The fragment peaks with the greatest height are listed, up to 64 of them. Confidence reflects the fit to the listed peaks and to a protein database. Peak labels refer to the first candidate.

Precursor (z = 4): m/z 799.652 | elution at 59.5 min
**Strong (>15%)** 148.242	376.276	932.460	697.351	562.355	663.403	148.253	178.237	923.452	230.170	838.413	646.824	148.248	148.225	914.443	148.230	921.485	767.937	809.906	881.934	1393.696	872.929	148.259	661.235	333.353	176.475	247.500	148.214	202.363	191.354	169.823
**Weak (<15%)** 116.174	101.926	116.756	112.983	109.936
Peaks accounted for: 376.276: y1+ | 562.355: y2+ | 663.403: y3+ | 921.485: y5+ | 646.824: b10++ | 1393.696: b11+ | 697.351: b11++ | 809.906: b13++ | 838.413: b14++ | 881.934: b15++ | 932.460: b16++ | 872.929: b15-H2O++ | 923.452: b16-H2O++ | 230.170: intact tag
Putative peptide: [TMT6plex]-QQPEVGASHETPQGSTPGSAVEETWK[TMT6plex], fairly high
Bonds covered: 10 of 25
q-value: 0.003
Protein match: Periplakin (PPL, A0ABI7WEE3)
Organism: Felis catus
Residues the ladder does not order: Q1-E10, P12-Q13, P17-V21

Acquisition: Taxon: Felis catus. Conditions of this sample: material: kidney medulla. The enzyme used for digestion was trypsin. Spectrometer: Orbitrap Fusion Lumos.